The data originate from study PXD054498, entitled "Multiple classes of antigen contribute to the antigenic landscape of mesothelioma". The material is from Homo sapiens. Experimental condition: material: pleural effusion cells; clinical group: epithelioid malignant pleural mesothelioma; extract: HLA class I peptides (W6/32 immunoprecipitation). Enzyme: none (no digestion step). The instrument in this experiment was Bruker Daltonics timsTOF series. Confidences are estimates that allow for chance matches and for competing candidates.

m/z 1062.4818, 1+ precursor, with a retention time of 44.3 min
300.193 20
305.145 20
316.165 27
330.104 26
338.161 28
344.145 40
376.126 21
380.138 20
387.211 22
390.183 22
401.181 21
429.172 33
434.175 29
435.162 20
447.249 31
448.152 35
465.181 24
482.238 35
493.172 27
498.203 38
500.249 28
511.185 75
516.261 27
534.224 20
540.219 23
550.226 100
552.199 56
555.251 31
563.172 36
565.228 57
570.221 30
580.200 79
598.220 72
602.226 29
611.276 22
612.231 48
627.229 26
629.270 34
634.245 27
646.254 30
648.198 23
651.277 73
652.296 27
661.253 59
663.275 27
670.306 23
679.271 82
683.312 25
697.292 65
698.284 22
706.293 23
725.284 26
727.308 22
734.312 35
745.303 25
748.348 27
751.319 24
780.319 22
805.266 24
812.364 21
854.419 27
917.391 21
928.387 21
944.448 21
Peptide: SYMESVVTF (very high)
Modifications: none; Formula: C48H71N9O16S; Precursor error: +0.5 ppm; Cleavages seen: 4 of 8; Protein match: BCAS3 microtubule associated cell migration factor (BCAS3, Q9H6U6); Protein positions: 31-39; Taxon: Homo sapiens; Measured neutral mass: 1061.475 Da
Peak assignments: 300.193 (internal-VVT) | 447.249 (y4-H2O) | 493.172 (b4-H2O) | 511.185 (b4) | 570.221 (a5) | 580.200 (b5-H2O) | 598.220 (b5) | 679.271 (b6-H2O) | 697.292 (b6) | 698.284 (b6 13C) | 812.364 (y7)